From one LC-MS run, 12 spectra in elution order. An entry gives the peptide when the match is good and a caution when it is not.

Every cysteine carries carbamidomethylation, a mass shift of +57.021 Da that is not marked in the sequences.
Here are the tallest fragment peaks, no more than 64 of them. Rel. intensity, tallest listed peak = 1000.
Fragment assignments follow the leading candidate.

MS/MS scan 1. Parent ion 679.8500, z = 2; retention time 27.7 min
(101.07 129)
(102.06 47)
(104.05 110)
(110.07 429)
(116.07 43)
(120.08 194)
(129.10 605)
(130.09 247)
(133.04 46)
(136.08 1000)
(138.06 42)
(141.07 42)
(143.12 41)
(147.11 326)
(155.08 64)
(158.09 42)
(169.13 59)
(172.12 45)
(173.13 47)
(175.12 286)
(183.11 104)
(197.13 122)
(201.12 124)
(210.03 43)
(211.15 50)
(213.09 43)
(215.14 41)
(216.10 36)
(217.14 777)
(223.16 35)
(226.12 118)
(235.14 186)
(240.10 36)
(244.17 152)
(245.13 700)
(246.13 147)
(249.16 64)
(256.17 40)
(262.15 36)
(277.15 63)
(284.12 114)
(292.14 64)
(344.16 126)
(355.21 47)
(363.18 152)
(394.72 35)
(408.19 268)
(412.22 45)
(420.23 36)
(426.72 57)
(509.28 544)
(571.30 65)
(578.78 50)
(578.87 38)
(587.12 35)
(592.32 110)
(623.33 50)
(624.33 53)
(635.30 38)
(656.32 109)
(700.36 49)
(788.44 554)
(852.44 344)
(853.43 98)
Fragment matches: imm. M 104.05, imm. H 110.07, y1-18 129.10, y1-17 130.09, imm. Y 136.08, y1 147.11, internal PG 155.08, internal VP-28 169.13, internal VP 197.13, y2-17 201.12, a2 217.14, b2 245.13, internal LY-28 249.16, internal LY 277.15, internal PGH 292.14, internal PVM[+15.9949] 344.16, y3 355.21, internal PGHA 363.18, y8-64^2 394.72, b3 408.19, y8^2 426.72, y5 509.28, y6-64 592.32, internal PVM[+15.9949]PGH 635.30, y6 656.32, y8-64 788.44, y8 852.44
Assignment: MLYVPVM[+15.9949]PGHAK
How sure: 0.99
Lower-ranked matches: none

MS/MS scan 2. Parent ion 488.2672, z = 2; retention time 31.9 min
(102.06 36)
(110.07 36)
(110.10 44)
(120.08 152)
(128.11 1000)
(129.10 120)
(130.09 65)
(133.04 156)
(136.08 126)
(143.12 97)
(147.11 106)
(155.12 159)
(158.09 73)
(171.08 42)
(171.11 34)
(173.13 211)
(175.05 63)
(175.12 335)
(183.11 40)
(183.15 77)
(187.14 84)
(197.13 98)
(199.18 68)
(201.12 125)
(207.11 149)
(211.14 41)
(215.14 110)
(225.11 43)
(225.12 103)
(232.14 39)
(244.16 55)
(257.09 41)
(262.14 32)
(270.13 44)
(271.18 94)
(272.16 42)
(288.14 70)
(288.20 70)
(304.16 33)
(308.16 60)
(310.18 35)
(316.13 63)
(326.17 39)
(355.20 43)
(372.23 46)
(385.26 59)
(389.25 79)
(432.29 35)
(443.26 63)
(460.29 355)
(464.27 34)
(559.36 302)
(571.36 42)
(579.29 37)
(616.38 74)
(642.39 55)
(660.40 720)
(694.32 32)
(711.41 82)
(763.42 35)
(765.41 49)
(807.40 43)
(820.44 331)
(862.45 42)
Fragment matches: a1 128.11, imm. C(cam) 133.04, internal VA-28 143.12, y1-17 158.09, internal VA 171.11, internal TV-28 173.13, y1 175.12, internal TV-18 183.11, internal TL-28 187.14, internal TL-18 197.13, internal TV 201.12, internal TL 215.14, y2-17 271.18, internal TVA 272.16, a2 288.14, y2 288.20, b2 316.13, y3-17 372.23, y3 389.25, y4-17 443.26, y4 460.29, y5 559.36, y6-18 642.39, y6 660.40, y7 820.44
Assignment: [+42.0106]-LCTVATLR
How sure: 0.99
Lower-ranked matches: none

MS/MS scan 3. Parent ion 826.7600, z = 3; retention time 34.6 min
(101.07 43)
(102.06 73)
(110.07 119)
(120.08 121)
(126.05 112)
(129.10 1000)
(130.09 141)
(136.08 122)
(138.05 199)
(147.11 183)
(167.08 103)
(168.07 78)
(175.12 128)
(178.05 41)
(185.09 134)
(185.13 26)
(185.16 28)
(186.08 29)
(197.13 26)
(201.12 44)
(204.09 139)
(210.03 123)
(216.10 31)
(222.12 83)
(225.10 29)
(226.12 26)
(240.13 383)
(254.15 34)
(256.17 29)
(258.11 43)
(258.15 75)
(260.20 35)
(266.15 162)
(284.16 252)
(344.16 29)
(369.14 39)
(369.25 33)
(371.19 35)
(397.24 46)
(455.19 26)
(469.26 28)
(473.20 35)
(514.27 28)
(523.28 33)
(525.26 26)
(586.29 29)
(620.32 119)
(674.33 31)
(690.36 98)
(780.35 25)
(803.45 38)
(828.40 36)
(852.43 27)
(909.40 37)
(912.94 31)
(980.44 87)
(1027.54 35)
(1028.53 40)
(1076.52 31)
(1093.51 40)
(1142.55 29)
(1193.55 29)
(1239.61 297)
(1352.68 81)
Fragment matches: imm. Q 101.07, a1 102.06, imm. H 110.07, y1-18 129.10, y1-17 130.09, y1 147.11, b2-18 240.13, b2 258.15, y2 260.20, internal PSV-18 266.15, internal PSV 284.16, internal SQQ 344.16, internal QEL 371.19, internal PSVI 397.24, internal SQQE 473.20, y9^2 514.27, b5-18 523.28, y11^2 620.32, y6 690.36, y7 803.45, b8-17 852.43, y16^2 912.94, y9 1027.54, y10 1142.55, y11 1239.61, y12 1352.68
Assignment: EKPSVISQQELPDSHLTEEALK
How sure: 0.90
Lower-ranked matches: none

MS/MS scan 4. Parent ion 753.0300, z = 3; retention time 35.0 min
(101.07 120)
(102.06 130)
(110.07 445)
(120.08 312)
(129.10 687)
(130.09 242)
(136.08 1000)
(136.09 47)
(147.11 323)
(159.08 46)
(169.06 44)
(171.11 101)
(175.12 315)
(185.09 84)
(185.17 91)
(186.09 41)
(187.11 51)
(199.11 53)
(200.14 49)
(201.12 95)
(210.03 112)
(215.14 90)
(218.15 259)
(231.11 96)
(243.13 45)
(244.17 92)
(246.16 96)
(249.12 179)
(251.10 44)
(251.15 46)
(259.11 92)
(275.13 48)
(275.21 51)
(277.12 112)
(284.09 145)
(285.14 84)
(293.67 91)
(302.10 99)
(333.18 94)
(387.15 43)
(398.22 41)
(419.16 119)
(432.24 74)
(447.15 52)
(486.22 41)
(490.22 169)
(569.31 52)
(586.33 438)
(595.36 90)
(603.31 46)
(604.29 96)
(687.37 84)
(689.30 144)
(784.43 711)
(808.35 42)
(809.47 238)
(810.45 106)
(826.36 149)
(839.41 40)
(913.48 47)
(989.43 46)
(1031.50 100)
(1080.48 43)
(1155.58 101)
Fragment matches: imm. Q 101.07, a1 102.06, imm. H 110.07, imm. F 120.08, imm. Y 136.08, internal LG 171.11, y1 175.12, internal PS 185.09, internal GQ 186.09, internal PT 199.11, a2 249.12, b2-18 259.11, b2 277.12, internal FH 285.14, y5^2 293.67, y5-17 569.31, y5 586.33, y6 687.37, b5 689.30, y7 784.43, b6-18 808.35, b6 826.36, y8 913.48, b7 989.43, y11 1155.58
Assignment: [+42.0106]-SFFHQHYLGGQEPTPSNIR
How sure: 0.99
Lower-ranked matches: none

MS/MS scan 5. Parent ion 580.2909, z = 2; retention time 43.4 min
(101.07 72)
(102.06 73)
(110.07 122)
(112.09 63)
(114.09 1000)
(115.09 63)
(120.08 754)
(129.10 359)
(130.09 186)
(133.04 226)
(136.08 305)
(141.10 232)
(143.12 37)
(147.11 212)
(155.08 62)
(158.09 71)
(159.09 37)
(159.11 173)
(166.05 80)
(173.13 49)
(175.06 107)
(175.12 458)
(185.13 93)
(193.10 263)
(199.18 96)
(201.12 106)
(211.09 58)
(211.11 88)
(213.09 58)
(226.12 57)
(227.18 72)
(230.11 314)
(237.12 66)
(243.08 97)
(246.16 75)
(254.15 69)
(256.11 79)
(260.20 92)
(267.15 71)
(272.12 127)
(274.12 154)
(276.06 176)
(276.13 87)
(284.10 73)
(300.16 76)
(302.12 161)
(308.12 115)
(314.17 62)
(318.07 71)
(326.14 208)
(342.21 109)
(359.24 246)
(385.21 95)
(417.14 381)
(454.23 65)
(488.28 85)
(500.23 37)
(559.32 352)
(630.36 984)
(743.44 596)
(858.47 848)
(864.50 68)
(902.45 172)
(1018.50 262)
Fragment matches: imm. E 102.06, imm. R-17 112.09, a1 114.09, imm. C(cam) 133.04, y1-17 158.09, y1 175.12, internal IA 185.13, y2 246.16, internal AAE 272.12, a2 274.12, internal CD 276.06, b2-18 284.10, internal DIA 300.16, b2 302.12, internal AEL 314.17, y3-17 342.21, y3 359.24, internal IAAE 385.21, b3 417.14, y4 488.28, y5 559.32, y6 630.36, y7 743.44, y8 858.47, y9 1018.50
Assignment: [+42.0106]-VCDIAAELAR
How sure: 0.99
Lower-ranked matches: none

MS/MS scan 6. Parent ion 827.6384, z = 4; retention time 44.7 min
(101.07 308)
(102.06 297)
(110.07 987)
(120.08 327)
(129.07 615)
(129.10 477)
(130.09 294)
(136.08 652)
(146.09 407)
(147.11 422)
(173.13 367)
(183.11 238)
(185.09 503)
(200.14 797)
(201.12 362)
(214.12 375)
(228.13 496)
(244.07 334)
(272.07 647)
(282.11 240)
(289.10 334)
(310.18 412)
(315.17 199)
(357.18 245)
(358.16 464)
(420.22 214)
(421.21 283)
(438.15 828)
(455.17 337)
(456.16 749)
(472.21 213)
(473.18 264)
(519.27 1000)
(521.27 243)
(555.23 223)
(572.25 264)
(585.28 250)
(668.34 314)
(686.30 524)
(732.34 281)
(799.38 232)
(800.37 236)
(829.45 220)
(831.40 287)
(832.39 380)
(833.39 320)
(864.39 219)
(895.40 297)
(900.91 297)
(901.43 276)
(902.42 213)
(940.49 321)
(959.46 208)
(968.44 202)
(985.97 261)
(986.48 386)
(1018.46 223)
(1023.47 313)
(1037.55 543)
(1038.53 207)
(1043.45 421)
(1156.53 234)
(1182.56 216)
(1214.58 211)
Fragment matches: a1 101.07, imm. E 102.06, imm. H 110.07, imm. F 120.08, y1-18 129.10, y1-17 130.09, imm. Y 136.08, y1 147.11, b2-17 272.07, b2 289.10, y2 310.18, internal TVN 315.17, internal NLE 357.18, y5-17^2 358.16, y3-18 420.22, y3-17 421.21, internal HEMG 455.17, internal NLED 472.21, b4-18 473.18, y4-64 521.27, b5-18 572.25, y4 585.28, y5-64 668.34, b6-18 686.30, y5 732.34, b7-18 799.38, b7-17 800.37, y6-64 831.40, y13-64^2 832.39, y13^2 864.39, y6 895.40, y7-64 959.46, y15^2 968.44, y7 1023.47, b9-18 1043.45, b10-18 1156.53
Assignment: QCTTVNLEDLVVAHHEMGHIQYFM[+15.9949]QYK
How sure: 0.90
Lower-ranked matches: none

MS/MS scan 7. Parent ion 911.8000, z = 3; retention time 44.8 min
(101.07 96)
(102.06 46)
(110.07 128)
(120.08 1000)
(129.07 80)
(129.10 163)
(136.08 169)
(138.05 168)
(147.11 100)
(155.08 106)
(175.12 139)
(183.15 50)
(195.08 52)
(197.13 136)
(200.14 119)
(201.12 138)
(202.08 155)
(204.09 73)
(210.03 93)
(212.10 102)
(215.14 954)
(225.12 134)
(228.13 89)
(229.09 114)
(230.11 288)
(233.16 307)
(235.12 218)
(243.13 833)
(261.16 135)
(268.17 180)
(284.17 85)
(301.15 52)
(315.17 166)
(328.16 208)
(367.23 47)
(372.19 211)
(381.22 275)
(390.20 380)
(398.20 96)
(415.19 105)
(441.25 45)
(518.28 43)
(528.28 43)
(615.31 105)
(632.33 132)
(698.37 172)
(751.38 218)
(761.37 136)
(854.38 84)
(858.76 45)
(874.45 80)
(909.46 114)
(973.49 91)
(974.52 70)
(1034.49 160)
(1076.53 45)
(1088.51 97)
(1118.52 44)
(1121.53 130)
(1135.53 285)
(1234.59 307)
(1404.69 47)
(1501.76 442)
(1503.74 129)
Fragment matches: imm. Q 101.07, a1 102.06, imm. H 110.07, imm. F 120.08, y1-18 129.10, y1 147.11, internal PG 155.08, internal NI-28 200.14, internal IS 201.12, internal SN 202.08, internal NP 212.10, a2 215.14, b2-18 225.12, internal NI 228.13, internal TQ 230.11, internal IF-28 233.16, internal HP 235.12, b2 243.13, internal IF 261.16, internal PGI 268.17, y2 284.17, internal TQA 301.15, internal ISN 315.17, internal PGIV 367.23, b3-18 372.19, y3 381.22, b3 390.20, internal TQAN 415.19, y4 518.28, y5-17 615.31, y5 632.33, y13^2 751.38, y6 761.37, y7 874.45, y8 1034.49, y9 1135.53, y10 1234.59, y12 1404.69, y13 1501.76
Assignment: EIFISNITQANPGIVTCLENHPHK via the M+1 peak
How sure: 0.90
Lower-ranked matches: none

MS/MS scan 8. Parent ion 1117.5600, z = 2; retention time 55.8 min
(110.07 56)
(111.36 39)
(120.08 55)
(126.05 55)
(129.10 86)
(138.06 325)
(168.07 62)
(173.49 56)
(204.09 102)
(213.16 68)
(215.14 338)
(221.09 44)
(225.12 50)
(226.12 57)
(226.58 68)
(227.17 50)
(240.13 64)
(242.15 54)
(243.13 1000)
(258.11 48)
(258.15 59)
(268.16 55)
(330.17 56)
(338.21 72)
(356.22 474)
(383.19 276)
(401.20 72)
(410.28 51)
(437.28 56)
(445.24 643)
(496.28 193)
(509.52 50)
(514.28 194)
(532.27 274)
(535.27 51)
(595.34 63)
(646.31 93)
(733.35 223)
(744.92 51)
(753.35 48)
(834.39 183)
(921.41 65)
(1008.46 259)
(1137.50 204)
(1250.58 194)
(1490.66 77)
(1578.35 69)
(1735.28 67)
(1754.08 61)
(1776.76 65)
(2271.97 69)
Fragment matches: y1-18 129.10, internal LV 213.16, a2 215.14, b2-18 225.12, internal LL 227.17, internal VSA-18 240.13, internal LQ 242.15, b2 243.13, internal QE 258.11, internal VSA 258.15, internal LES 330.17, b3-18 338.21, b3 356.22, b4-18 437.28, y4 445.24, y5 532.27, b6-18 595.34, y6 646.31, y7 733.35, y8 834.39, y10 1008.46, y11 1137.50, y12 1250.58, y14-17 1490.66
Assignment: ELLVSALQELESSTSNSPSNK via the M+1 peak
How sure: 0.70
Lower-ranked matches: ELLVSALQ[+0.9840]ELESSTSNSPSNK (0.20)
Either deamidation, or the instrument picked a heavier isotope.

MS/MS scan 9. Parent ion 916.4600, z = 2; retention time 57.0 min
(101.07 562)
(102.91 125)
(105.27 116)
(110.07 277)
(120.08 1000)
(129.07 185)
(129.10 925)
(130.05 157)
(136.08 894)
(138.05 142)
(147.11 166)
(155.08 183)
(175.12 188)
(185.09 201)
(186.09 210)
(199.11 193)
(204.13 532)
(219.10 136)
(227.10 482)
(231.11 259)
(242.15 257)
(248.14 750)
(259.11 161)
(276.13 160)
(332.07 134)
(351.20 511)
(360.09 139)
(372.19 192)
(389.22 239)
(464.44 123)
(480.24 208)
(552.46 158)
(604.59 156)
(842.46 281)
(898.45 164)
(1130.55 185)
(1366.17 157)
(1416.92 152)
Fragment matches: a1 101.07, imm. F 120.08, y1-18 129.10, y1 147.11, y2 204.13, internal LQ 242.15, a2 248.14, b2-17 259.11, b2 276.13, y3 351.20, b3-17 372.19, b3 389.22, y4 480.24, y9 1130.55
Assignment: QFLQGQN[+0.9840]FFLQEFGK
How sure: 0.55
Lower-ranked matches: QFLQGQNFFLQ[+0.9840]EFGK (0.30)
Localization is not certain.

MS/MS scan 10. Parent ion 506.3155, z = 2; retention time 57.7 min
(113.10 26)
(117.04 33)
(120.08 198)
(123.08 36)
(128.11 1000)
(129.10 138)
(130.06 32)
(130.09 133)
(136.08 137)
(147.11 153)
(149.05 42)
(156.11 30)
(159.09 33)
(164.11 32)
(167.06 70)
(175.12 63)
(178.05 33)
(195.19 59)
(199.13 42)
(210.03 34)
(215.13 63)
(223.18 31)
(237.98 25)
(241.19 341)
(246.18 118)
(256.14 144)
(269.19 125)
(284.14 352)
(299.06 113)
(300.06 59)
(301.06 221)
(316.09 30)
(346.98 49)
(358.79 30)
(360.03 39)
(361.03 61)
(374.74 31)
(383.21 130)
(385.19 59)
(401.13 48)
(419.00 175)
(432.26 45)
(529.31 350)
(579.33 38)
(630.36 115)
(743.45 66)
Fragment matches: a1 128.11, y1-18 129.10, y1-17 130.09, y1 147.11, imm. W 159.09, a2 241.19, y2 246.18, internal PW-28 256.14, b2 269.19, internal PW 284.14, internal PWV 383.21, internal TPW 385.19, y3 432.26, y4 529.31, y5 630.36, y6 743.45
Assignment: [+42.0106]-LLLTPWVK
How sure: 0.99
Lower-ranked matches: none

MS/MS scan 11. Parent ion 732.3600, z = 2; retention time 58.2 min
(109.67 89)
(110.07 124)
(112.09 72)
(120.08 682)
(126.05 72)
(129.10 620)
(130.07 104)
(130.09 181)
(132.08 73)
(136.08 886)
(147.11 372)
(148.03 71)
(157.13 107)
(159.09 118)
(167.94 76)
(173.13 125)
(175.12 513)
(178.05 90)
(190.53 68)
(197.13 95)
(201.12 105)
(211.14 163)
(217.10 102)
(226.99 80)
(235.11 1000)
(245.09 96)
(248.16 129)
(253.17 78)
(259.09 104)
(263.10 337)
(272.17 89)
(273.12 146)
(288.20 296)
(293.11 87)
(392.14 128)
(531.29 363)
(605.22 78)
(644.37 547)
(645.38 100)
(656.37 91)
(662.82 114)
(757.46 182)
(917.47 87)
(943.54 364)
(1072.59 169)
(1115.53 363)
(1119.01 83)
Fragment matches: imm. R-17 112.09, imm. Y 136.08, imm. W 159.09, y1 175.12, a2 235.11, b2-18 245.09, internal EE 259.09, b2 263.10, y2 288.20, internal YE 293.11, b3 392.14, y4 531.29, y5 644.37, y6 757.46, y7 943.54, y8 1072.59
Assignment: [+42.0106]-GYEEWLLNEIR
How sure: 0.99
Lower-ranked matches: none

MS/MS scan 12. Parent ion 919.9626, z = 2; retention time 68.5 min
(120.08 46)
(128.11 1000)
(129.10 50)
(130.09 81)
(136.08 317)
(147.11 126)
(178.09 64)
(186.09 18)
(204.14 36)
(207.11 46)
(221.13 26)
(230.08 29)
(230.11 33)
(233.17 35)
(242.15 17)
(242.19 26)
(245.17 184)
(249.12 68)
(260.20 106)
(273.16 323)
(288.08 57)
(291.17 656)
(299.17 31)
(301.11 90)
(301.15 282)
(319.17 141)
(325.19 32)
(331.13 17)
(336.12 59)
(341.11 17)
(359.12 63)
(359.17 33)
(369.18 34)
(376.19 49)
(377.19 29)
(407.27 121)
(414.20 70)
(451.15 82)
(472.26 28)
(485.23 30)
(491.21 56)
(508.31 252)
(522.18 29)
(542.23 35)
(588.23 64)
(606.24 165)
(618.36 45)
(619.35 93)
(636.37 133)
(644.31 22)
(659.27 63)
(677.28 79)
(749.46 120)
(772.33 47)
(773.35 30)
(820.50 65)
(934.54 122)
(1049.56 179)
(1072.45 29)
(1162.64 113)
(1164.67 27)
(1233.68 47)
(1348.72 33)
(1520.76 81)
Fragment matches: imm. F 120.08, a1 128.11, y1-18 129.10, y1-17 130.09, imm. Y 136.08, y1 147.11, internal NA 186.09, internal TF-28 221.13, internal DN 230.08, internal QT 230.11, internal LQ 242.15, y2-18 242.19, internal TF 249.12, y2 260.20, internal GDD 288.08, a2 291.17, internal NAL 299.17, internal DNA 301.11, b2-18 301.15, b2 319.17, internal YGD 336.12, internal GDDA 359.12, internal QTF-18 359.17, b3 376.19, internal QTF 377.19, y3 407.27, internal ALDN 414.20, internal YGDD 451.15, b4 491.21, y4 508.31, b5-18 588.23, b5 606.24, y5-18 618.36, y5-17 619.35, y5 636.37, b6-18 659.27, b6 677.28, y6 749.46, y7 820.50, y8 934.54, y9 1049.56, b10-18 1072.45, y10 1162.64, y11 1233.68, y12 1348.72, y14 1520.76
Assignment: [+42.0106]-LYGDDALDNALQTFIK
How sure: 0.99
Lower-ranked matches: none

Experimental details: Species of origin: Homo sapiens. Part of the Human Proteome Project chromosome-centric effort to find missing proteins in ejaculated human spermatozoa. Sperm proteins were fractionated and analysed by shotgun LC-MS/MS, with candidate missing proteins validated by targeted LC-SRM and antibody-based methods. Experimental condition: material: ejaculated spermatozoa. Proteolysis was carried out with trypsin. Fragmentation method: HCD.